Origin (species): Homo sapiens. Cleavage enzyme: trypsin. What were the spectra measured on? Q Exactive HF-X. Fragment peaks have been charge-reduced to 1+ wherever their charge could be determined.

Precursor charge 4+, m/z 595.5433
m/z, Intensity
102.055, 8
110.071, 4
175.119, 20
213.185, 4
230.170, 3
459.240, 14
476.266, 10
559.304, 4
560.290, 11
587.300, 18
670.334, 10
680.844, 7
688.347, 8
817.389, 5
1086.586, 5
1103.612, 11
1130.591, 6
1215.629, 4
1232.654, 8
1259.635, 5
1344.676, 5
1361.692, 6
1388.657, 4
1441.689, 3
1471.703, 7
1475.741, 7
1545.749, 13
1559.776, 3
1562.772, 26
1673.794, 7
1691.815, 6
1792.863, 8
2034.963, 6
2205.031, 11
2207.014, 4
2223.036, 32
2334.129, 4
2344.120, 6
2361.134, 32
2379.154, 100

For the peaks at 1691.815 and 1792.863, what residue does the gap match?
Difference 101.048, in line with threonine (T) (residue mass 101.048).

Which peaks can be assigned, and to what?
175.119	y1 +R
560.290	y4 +NRD
1103.612	y7 +GK[+229.1629]E
1232.654	y8 +E
1361.692	y9 +E
1475.741	y10 +N
1562.772	y11 +S
1691.815	y12 +E
1792.863	y13 +T
2034.963	y16 +GGQ
459.240	b3 +[+229.1629]-DGG
587.300	b4 +Q
688.347	b5 +T
817.389	b6 +E
2205.031	b16
1086.586	y7-NH3
1215.629	y8-NH3
1344.676	y9-NH3
1545.749	y11-NH3
670.334	b5-H2O
1673.794	b12-NH3
559.304	a4
2379.154	precursor
102.055	imm(E)
230.170	cleaved tag

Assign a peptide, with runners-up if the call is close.
[+229.1629]-DGGQTESNEEGK[+229.1629]ENRDR
ID confidence: near certain, 99%
Next best: nothing close

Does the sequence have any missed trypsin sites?
Yes, 2; the enzyme did not cut after K12 and R15.